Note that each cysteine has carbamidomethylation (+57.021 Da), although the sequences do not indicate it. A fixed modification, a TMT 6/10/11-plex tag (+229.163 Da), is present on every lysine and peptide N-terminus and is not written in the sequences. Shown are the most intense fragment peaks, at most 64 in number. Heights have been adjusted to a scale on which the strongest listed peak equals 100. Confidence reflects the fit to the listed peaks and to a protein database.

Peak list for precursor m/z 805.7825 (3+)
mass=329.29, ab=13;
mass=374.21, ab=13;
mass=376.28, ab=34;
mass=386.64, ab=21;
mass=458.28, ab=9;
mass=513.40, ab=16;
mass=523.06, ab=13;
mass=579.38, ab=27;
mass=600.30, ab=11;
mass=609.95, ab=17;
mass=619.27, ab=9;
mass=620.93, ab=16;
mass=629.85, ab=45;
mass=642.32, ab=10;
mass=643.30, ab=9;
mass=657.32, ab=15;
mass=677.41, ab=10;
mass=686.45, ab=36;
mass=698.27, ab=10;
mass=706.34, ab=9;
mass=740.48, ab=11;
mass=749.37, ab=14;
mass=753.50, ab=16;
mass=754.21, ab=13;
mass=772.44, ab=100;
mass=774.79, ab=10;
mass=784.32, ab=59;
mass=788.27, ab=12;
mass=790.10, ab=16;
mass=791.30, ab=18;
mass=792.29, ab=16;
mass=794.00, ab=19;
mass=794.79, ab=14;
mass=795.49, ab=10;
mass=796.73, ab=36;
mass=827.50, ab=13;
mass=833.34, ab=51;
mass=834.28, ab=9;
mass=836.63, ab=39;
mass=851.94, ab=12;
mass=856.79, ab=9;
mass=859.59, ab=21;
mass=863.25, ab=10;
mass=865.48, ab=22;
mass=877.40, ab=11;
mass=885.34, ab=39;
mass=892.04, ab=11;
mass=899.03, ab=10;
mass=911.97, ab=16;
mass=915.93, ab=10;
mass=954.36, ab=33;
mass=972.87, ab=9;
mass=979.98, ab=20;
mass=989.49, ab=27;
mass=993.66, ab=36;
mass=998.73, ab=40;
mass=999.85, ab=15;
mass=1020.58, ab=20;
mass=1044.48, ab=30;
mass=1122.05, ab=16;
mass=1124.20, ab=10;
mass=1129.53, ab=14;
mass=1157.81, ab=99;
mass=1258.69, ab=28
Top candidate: LDLDFPNLPYLIDGSHK
Confidence in the match: 99%
Mods: only the fixed ones
Chemical formula: C107[13C]8H177N23[15N]2O31
Monoisotopic mass: 2414.3251 Da
Bonds covered: 12 of 16
Source protein: Glutathione S-transferase Mu 6 (Gstm6, O35660)
Organism: Mus musculus
Precursor neutral mass: 2414.326 Da
Order not shown by the fragments: L1-D2, L3-D4, P6-N7, P9-Y10
Assignments: 376.28 (y1), 513.40 (y2), 600.30 (y3), 657.32 (y4), 329.29 (y4^2), 772.44 (y5), 885.34 (y6), 998.73 (y7), 1258.69 (y9), 629.85 (y9^2), 865.48 (y13^2), 979.98 (y15^2), 458.28 (b2), 833.34 (b5), 1044.48 (b7), 1157.81 (b8), 579.38 (b8^2), 1020.58 (b16^2), 686.45 (b4 or y10^2), 834.28 (b5 iso1), 999.85 (y7 iso1)

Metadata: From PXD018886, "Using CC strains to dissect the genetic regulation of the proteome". The specimen is from Mus musculus. Recorded for this sample: material: liver; strain: Collaborative Cross inbred strains (mixed); mixed: 10 Collaborative Cross mice of both sexes plus pooled reference channel. The sample was digested using trypsin. Spectra were recorded on Orbitrap Fusion Lumos using CID fragmentation. Fragment masses are of low resolution, good to about 0.5 m/z.